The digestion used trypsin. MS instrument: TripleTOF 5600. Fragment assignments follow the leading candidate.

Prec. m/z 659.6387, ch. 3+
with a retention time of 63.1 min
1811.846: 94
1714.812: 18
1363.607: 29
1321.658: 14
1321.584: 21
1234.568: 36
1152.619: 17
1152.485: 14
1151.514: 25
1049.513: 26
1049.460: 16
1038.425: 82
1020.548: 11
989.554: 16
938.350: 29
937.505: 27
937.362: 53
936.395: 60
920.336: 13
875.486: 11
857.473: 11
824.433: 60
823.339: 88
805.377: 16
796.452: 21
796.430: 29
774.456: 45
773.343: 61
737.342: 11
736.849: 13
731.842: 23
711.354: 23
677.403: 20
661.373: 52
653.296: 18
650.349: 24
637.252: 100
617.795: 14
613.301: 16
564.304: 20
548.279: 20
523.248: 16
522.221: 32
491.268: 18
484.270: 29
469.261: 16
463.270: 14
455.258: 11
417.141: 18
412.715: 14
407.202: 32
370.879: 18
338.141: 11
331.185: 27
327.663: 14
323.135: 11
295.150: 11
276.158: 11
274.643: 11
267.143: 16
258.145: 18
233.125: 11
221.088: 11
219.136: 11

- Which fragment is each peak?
  y4 = 484.27; y5 = 613.30; y6 = 773.34; y7 = 936.40; y10 = 1234.57; y10^2 = 617.80; y11 = 1363.61; y12^2 = 731.84; y13^2 = 805.38; b2 = 221.09

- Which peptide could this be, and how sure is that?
  GYFFVEGQLYC(+57.02)ETHAR, 99%

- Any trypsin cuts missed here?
  No, none.